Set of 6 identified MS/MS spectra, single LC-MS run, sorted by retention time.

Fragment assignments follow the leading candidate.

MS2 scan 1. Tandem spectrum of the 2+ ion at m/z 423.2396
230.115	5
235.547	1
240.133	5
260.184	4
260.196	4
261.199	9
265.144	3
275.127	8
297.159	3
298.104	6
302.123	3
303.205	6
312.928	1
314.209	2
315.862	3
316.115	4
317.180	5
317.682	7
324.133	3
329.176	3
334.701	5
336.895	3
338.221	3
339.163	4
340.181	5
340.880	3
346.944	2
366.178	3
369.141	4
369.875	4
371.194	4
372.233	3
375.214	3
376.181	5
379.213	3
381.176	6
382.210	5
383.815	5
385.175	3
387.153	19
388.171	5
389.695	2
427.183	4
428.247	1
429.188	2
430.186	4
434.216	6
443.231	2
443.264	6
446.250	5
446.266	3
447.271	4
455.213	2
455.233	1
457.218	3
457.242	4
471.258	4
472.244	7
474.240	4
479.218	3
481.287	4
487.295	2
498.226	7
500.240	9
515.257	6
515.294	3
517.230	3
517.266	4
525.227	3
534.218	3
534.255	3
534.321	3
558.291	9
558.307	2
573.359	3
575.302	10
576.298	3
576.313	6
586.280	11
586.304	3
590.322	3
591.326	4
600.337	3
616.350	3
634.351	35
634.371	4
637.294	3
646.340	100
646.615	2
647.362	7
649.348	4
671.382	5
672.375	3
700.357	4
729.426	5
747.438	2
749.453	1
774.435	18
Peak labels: 260.20 is y2, 446.27 is y4, 575.30 is y5, 646.34 is y6, 774.44 is y7, 471.26 is b5, 586.28 is b6, 428.25 is y4-H2O, 379.21 is y7-NH3++, 382.21 is b4-H2O, 443.26 is a5, 558.29 is a6, 298.10 is internal-EAD-H2O, 316.12 is internal-EAD, 387.15 is internal-AEAD
Candidate sequences: {"AKAEADLK": 0.99}

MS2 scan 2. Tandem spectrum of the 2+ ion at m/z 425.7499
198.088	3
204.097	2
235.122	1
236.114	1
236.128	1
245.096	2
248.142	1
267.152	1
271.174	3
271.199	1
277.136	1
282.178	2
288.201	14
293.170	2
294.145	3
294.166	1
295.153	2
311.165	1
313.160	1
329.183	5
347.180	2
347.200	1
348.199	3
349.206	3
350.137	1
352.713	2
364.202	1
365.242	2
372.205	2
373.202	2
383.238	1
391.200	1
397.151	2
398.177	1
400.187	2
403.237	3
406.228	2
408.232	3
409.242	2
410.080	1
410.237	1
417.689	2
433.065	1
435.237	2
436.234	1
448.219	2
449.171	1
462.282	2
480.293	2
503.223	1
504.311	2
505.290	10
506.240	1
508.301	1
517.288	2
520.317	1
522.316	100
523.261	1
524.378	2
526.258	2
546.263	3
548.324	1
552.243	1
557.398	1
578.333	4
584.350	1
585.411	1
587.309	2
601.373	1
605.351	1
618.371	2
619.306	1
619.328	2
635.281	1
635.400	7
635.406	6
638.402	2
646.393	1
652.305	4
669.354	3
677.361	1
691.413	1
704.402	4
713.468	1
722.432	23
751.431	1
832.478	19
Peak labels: 288.20 is y2, 522.32 is y4, 635.40 is y5, 722.43 is y6, 329.18 is b3, 271.17 is y2-NH3, 505.29 is y4-NH3, 618.37 is y5-NH3, 352.71 is y6-H2O++, 198.09 is b2-H2O, 546.26 is b5-NH3, 435.24 is internal-SLPH
Candidate sequences: {"QSLPHLR": 0.98}

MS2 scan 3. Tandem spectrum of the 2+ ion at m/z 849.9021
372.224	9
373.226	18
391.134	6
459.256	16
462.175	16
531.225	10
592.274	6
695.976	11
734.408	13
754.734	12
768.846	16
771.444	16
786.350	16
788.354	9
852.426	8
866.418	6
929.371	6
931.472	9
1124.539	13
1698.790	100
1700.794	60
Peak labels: 372.22 is y3, 459.26 is y4, 1124.54 is y10, 391.13 is b3, 929.37 is b8, 1698.79 is precursor
Candidate sequences: {"TC(cam)EALGHC(cam)PITSPQK": 0.90}

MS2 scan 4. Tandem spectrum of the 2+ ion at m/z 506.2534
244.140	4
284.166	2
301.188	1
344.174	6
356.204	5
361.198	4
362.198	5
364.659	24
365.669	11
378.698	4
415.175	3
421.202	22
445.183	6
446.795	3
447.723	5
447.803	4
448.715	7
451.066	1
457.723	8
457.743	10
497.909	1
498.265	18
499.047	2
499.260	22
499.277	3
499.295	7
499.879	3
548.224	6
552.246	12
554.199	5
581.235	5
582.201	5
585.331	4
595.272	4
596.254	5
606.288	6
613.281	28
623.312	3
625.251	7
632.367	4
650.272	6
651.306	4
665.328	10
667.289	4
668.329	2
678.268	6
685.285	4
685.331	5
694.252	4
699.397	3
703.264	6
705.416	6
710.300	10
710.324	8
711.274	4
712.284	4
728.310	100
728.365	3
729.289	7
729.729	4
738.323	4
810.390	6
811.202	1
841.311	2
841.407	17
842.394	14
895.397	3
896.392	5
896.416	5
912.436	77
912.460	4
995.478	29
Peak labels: 361.20 is y2, 498.27 is y3, 613.28 is y4, 728.31 is y5, 364.66 is y5++, 841.41 is y6, 421.20 is y6++, 912.44 is y7, 651.31 is b6, 344.17 is y2-NH3, 595.27 is y4-H2O, 596.25 is y4-NH3, 710.30 is y5-H2O, 711.27 is y5-NH3, 895.40 is y7-NH3, 447.72 is y7-H2O++, 623.31 is a6, 554.20 is internal-DDHW
Candidate sequences: {"VAIDDHWR": 0.99}

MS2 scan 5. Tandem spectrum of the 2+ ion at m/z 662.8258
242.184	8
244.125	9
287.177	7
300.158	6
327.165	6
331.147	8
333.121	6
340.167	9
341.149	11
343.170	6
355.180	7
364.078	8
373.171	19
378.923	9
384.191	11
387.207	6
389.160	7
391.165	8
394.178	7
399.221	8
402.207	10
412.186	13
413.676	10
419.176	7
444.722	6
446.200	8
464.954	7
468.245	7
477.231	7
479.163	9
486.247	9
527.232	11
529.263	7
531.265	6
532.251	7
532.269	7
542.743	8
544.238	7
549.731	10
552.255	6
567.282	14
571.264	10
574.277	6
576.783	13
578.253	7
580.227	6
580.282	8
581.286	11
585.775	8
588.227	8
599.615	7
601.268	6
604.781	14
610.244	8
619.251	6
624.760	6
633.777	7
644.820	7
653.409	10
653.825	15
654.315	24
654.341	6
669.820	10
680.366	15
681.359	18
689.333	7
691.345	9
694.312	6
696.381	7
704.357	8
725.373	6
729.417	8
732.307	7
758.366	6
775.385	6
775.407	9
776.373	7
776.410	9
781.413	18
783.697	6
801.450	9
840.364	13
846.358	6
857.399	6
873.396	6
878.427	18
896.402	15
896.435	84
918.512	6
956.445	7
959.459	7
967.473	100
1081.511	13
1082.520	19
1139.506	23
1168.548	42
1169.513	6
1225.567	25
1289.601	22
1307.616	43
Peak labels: 567.28 is y5, 680.37 is y6, 781.41 is y7, 896.44 is y8, 967.47 is y9, 1081.51 is y10, 1168.55 is y11, 1225.57 is y12, 244.13 is b3, 544.24 is b6, 758.37 is b8, 873.40 is b9, 287.18 is y3-H2O, 878.43 is y8-H2O, 532.25 is y10-H2O++, 604.78 is y12-NH3++, 340.17 is b4-H2O, 341.15 is b4-NH3, 412.19 is b5-NH3, 653.83 is precursor-H2O++, 654.32 is precursor-NH3++, 477.23 is internal-TLDF
Candidate sequences: {"VGSNADTLDFTGK": 0.99}

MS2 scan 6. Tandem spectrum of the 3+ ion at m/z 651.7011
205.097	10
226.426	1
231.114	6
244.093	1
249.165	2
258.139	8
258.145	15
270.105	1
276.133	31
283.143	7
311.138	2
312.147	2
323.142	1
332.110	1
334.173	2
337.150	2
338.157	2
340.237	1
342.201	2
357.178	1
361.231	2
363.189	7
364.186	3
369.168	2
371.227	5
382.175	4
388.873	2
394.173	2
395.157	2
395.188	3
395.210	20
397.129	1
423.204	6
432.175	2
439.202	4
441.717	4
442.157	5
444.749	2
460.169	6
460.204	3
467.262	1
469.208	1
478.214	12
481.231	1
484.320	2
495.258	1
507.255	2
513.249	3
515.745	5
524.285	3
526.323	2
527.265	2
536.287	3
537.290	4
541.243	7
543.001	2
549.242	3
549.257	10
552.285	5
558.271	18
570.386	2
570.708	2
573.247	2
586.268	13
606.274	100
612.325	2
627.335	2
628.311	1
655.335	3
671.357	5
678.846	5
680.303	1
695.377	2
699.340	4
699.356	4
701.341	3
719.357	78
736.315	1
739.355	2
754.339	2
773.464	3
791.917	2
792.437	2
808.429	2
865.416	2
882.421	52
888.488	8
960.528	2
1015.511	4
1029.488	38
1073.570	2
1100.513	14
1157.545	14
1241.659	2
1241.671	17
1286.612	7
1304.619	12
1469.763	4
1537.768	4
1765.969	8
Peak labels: 773.46 is y8, 888.49 is y9, 444.75 is y9++, 1073.57 is y11, 537.29 is y11++, 1241.66 is y13, 678.85 is y14++, 1469.76 is y15, 258.15 is b3, 371.23 is b4, 484.32 is b5, 612.33 is y13-H2O++
Candidate sequences: {"SVAIILDPANADGSVGAVKR": 0.90}

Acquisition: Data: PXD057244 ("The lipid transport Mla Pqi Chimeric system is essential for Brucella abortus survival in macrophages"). The analysed material came from Brucella abortus. Cells lysed with DDM buffer and sonicated; avidin blocking; MpcA-StrepTag affinity purification on MagStrep XT beads; FASP tryptic digestion; LC-MS/MS on a timsTOF Pro. Sample details: material: cell lysate; extract: Strep-tag affinity pull-down of MpcA (MagStrep XT beads). The digestion used trypsin. Spectrometer: timsTOF Pro.